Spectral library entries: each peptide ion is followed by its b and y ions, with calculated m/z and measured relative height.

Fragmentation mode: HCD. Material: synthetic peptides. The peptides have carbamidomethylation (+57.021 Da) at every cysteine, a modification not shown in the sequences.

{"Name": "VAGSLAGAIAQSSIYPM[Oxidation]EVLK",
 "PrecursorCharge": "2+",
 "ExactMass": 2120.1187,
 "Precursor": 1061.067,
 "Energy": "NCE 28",
 "mz_array": [732.40,1381.70,895.46,1182.61,627.35,1310.67,1494.79,740.43,1622.85,1095.58,811.47,499.29,260.20,1026.56,1693.88,556.31,1565.82,1008.54,1633.83,147.11,315.17,428.25,171.11],
 "intensity_array": [100,70,50,42,36,33,31,25,22,22,18,16,12,10,10,10,10,10,9,8,8,7,6],
 "ann": ["y6","y12","y7","y10","b8","y11","y13","b9","y15","y9","b10","b6","y2","b12","y16","b7","y14","y8","b17","y1","b4","b5","b2"]}

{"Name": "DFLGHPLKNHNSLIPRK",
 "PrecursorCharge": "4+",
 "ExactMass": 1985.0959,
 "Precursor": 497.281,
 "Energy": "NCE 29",
 "mz_array": [575.34,708.93,537.65,400.27,263.10,518.64,713.47,472.95,603.86,624.36,827.51,737.38,626.43,147.11,482.79,414.26,539.81,376.19,1078.61,680.84,454.23,200.64],
 "intensity_array": [100,61,28,19,17,14,8,8,5,4,4,4,4,3,3,3,2,1,1,1,1,1],
 "ann": ["y15+++","y12++","y14+++","y3","b2","y13+++","y6","y12+++","y10++","y16+++","y7","b13++","y5","y1","y8++","y7++","y9++","b3","y9","b12++","b12+++","y3++"]}

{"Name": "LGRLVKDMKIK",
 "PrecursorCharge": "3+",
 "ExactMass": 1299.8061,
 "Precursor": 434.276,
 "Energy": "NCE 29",
 "mz_array": [147.11,539.37,634.36,521.32,594.37,577.86,391.75,519.33,782.49,667.46,260.20,762.45,440.30,327.21,913.53,388.29,317.68,334.23,381.73,171.11,260.17,457.27,1041.62,565.86],
 "intensity_array": [100,85,72,62,59,44,36,30,27,22,21,20,20,16,16,15,15,12,12,10,6,6,4,4],
 "ann": ["y1","b5","y5","b9++","y10++","b10++","b7++","y4","b7","b6","y2","y6","b4","b3","b8","y3","y5++","b6++","y6++","b2","y4++","b8++","b9","y9++"]}

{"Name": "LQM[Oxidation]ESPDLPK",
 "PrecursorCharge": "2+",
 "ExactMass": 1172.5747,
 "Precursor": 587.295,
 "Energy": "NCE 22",
 "mz_array": [932.44,242.15,530.75,244.17,785.40,930.42,569.33,656.36,466.72,389.19,357.25,518.23,605.26,817.34,147.11,472.28,1060.50,1027.48],
 "intensity_array": [100,60,33,32,23,18,17,16,13,9,8,7,7,5,1,1,1,1],
 "ann": ["y8","b2","y9++","y2","y7","b8","y5","y6","y8++","b3","y3","b4","b5","b7","y1","y4","y9","b9"]}

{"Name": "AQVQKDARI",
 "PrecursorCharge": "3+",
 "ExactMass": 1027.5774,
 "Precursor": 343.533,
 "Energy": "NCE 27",
 "mz_array": [359.24,602.36,474.27,415.25,730.42,200.10,365.71,301.68,479.28,288.20,741.39,299.17,132.10,371.20,829.49,237.64],
 "intensity_array": [100,93,86,37,37,36,14,12,11,7,6,3,2,2,1,1],
 "ann": ["y3","y5","y4","y7++","y6","b2","y6++","y5++","y8++","y2","b7","b3","y1","b7++","y7","y4++"]}

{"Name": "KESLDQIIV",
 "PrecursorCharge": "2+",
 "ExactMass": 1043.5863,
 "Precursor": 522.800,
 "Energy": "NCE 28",
 "mz_array": [814.43,701.35,231.17,927.51,118.09,351.18,407.72,573.29,787.46,458.26,464.26,258.14,345.18,287.15,344.25],
 "intensity_array": [100,50,23,17,13,10,6,6,2,2,1,1,1,1,1],
 "ann": ["b7","b6","y2","b8","y1","b6++","b7++","b5","y7","b4","b8++","b2","b3","b5++","y3"]}

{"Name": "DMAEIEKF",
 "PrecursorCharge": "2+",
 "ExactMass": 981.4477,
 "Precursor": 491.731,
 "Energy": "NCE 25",
 "mz_array": [736.39,247.07,166.09,665.35,536.31,294.18,318.11,447.15,423.22,560.24,368.70,689.28,434.22,867.43],
 "intensity_array": [100,44,42,36,25,20,19,14,13,4,4,3,3,2],
 "ann": ["y6","b2","y1","y5","y4","y2","b3","b4","y3","b5","y6++","b6","y7++","y7"]}